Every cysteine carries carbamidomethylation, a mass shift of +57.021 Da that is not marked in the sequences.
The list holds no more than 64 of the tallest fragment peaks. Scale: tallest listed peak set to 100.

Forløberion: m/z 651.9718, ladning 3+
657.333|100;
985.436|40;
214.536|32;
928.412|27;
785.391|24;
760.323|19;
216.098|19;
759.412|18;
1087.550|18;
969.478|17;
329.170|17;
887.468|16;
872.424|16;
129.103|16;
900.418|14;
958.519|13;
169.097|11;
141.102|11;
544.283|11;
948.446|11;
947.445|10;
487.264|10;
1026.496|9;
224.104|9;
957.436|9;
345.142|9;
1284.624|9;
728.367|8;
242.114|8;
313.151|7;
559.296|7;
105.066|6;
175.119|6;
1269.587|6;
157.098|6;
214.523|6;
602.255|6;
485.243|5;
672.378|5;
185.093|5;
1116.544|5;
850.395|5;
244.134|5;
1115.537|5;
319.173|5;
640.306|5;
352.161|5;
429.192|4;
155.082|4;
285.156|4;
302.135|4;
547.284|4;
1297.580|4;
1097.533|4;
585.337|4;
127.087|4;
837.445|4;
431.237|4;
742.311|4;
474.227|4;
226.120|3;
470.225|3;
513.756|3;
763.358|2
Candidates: no confident match

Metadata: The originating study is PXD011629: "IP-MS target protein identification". Conditions of this sample: material: SDS-PAGE gel band of immunoprecipitate; treatment: immunoprecipitation with monoclonal antibody; extract: antibody pull-down, in-gel digest. Protein cleavage by trypsin. Fragmentation by HCD.